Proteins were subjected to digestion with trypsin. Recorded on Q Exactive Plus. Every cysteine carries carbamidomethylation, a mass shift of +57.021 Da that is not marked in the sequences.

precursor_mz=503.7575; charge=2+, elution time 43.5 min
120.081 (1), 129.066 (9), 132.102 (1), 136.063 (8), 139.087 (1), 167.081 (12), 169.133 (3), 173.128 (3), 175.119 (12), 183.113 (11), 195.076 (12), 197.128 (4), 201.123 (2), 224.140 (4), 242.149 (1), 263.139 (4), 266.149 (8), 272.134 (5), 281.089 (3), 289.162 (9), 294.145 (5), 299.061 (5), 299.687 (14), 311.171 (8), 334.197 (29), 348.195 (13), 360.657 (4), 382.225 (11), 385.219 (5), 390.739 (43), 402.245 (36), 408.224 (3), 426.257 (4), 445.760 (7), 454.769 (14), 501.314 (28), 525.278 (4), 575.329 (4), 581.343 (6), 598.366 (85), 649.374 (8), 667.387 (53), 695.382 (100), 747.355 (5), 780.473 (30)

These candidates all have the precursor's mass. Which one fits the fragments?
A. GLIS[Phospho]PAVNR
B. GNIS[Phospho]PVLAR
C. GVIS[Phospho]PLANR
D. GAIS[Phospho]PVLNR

The answer is D, GAIS[Phospho]PVLNR. Matching b and y ions: 2 for A, 1 for B, 2 for C and 8 for D.

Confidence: 0.99
Peaks accounted for: b2 (129.066) | int(PV-CO) (169.133) | y1 (175.119) | int(PV) (197.128) | b3-H2O (224.140) | b3 (242.149) | y2-NH3 (272.134) | int(IS[Phospho]) (281.089) | y2 (289.162) | y5²⁺ (299.687) | b4-H3PO4 (311.171) | y6-H3PO4²⁺ (334.197) | y3-NH3 (385.219) | y7-H3PO4²⁺ (390.739) | y3 (402.245) | b5-H3PO4 (408.224) | y8-H3PO4²⁺ (426.257) | prec-H3PO4²⁺ (454.769) | y4 (501.314) | y5-NH3 (581.343) | y5 (598.366) | y6-H3PO4 (667.387) | y6-H2O (747.355) | y7-H3PO4 (780.473)